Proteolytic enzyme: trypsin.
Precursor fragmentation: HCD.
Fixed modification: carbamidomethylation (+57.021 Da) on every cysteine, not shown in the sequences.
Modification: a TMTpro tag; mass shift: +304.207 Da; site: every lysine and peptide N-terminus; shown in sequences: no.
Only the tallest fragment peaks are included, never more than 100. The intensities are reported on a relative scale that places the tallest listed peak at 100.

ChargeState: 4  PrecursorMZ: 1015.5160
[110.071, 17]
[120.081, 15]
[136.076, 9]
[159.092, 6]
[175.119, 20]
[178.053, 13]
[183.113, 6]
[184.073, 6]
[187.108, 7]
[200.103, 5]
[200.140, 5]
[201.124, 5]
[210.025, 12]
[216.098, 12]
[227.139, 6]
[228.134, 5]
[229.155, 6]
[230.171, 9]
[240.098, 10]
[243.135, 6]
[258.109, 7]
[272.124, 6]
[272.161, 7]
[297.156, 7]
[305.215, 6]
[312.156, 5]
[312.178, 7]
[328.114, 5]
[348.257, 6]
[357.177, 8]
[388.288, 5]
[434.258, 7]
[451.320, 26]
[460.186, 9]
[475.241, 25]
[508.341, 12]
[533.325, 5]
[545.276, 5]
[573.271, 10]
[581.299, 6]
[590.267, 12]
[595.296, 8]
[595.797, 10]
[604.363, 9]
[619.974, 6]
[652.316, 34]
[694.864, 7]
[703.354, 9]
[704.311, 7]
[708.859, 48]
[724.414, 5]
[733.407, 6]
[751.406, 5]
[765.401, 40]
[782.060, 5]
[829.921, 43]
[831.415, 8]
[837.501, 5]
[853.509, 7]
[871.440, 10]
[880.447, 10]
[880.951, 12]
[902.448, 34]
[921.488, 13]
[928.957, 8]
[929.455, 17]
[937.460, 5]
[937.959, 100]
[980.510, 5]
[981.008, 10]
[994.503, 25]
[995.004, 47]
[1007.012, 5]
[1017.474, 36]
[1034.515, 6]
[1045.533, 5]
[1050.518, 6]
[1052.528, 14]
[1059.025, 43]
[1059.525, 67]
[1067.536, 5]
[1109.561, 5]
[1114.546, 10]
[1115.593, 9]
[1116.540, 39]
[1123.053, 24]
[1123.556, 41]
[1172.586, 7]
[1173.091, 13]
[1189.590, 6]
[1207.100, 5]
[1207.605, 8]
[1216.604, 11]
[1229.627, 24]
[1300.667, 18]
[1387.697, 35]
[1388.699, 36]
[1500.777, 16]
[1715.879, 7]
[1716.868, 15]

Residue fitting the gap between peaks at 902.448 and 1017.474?
For a gap of 115.026, the match is aspartate (D), with residue mass 115.027.

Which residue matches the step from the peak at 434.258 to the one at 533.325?
Taking the difference yields 99.067, in agreement with valine (V), residue mass 99.068.

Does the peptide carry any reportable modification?
No, nothing to report.

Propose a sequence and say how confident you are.
EVAETSMHNLLETDIEQVSQLSALVDAQLDYHR
Reliability: 99%
Alternative assignments: none close

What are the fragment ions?
  110.071 immonium H
  136.076 immonium Y
  175.119 y1
  183.113 LS-H2O internal
  187.108 VS internal
  200.103 AQ internal
  200.140 NL-CO internal
  201.124 LS internal
  216.098 SQ internal
  228.134 NL internal
  240.098 EQ-H2O internal
  243.135 LE internal
  258.109 EQ internal
  272.161 LSA internal
  305.215 tag ion
  312.178 y2
  357.177 EQV internal
  434.258 b1
  475.241 y3
  533.325 b2
  590.267 y4
  595.296 b8^2
  595.797 b8^2 isotope
  604.363 b3
  652.316 b9^2
  703.354 y5
  708.859 b10^2
  733.407 b4
  765.401 b11^2
  829.921 b12^2
  831.415 y6
  871.440 b13-H2O^2
  880.447 b13^2
  880.951 b13^2 isotope
  902.448 y7
  921.488 b6
  928.957 b14-H2O^2
  929.455 b14-NH3^2
  937.959 b14^2
  994.503 b15^2
  995.004 b15^2 isotope
  1017.474 y8
  1034.515 b7-H2O
  1050.518 b16-NH3^2
  1052.528 b7
  1059.025 b16^2
  1059.525 b16^2 isotope
  1114.546 b17-NH3^2
  1116.540 y9
  1123.053 b17^2
  1123.556 b17^2 isotope
  1172.586 b18^2
  1173.091 b18^2 isotope
  1189.590 b8
  1207.100 b19-H2O^2
  1207.605 b19-H2O^2 isotope
  1229.627 y10
  1300.667 y11
  1387.697 y12
  1388.699 y12 isotope
  1500.777 y13
  1715.879 y15